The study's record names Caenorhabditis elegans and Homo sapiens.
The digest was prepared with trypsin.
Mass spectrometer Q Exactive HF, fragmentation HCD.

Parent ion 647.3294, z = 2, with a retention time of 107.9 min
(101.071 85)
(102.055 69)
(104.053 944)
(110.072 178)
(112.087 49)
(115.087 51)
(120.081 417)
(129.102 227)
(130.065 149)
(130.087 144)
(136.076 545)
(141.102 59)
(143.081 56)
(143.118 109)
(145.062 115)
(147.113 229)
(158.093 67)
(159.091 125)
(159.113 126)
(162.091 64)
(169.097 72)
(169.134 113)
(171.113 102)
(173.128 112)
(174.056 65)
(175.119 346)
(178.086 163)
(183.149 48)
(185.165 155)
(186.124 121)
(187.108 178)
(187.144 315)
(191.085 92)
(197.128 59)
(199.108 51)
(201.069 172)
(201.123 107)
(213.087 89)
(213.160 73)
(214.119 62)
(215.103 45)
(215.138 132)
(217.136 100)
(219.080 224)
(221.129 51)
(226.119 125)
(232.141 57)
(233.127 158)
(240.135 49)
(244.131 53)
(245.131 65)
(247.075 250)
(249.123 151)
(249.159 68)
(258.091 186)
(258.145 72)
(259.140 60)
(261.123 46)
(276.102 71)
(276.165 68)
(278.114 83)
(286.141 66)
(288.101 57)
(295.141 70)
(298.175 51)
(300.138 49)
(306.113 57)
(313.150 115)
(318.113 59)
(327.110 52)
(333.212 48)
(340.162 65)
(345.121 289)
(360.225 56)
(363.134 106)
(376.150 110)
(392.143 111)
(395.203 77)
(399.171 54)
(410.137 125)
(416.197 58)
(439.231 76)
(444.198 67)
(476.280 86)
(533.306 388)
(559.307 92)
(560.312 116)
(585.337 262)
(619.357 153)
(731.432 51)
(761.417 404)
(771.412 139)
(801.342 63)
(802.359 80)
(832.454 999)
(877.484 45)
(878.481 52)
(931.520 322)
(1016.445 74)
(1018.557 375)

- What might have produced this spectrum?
  GSMSVADLGSLTR
Posterior probability: 0.99

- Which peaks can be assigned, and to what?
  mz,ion
832.454,y8
104.053,imm(M)
761.417,y7
533.306,y5
1018.557,y10
175.119,y1
931.520,y9
345.121,b4-H2O
258.091,b3-H2O
145.062,b2
363.134,b4
476.280,y4
258.145,int(SVA)
276.102,b3
276.165,y2
158.093,y1-NH3
444.198,b5-H2O
286.141,int(VAD)
259.140,y2-NH3
288.101,int(SMS-H2O)
306.113,int(SMS)
240.135,int(SVA-H2O)
112.087,imm(R-NH3)

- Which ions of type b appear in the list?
  b2, b3 and b4.

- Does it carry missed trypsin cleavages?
  No, none.

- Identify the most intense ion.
  For m/z 832.454, the assignment is y8: the last 8 residues (ADLGSLTR), charge 1+.